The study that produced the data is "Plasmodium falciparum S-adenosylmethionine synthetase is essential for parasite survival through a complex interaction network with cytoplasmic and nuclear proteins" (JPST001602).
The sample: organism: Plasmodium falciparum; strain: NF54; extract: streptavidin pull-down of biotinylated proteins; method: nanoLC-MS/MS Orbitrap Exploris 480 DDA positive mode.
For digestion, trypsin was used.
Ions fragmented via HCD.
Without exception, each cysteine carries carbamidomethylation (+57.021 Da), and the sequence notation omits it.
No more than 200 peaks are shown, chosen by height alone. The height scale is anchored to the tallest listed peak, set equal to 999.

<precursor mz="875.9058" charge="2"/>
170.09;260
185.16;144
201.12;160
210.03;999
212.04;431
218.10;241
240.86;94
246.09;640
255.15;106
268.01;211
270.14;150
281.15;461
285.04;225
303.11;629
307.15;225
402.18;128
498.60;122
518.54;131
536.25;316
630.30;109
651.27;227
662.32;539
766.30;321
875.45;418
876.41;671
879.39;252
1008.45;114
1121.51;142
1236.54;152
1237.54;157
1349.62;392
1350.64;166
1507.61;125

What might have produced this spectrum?
NMGVLDLELN(deam)DTQCK
Confidence: 99%

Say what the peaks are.
218.10 a2
246.09 b2
303.11 b3
307.15 y2
402.18 b4
536.25 y4
630.30 b6
651.27 y5
766.30 y6
879.39 y7
1121.51 y9
1236.54 y10
1237.54 y10 iso1
1349.62 y11

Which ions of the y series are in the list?
y2, y4, y5, y6, y7, y9, y10 and y11.

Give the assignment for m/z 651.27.
The identity of the m/z 651.27 peak is y5: the last 5 residues (DTQCK), charge 1+.

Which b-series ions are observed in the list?
b2, b3, b4 and b6.

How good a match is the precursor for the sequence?
Computed m/z 875.9029, giving +3.3 ppm error.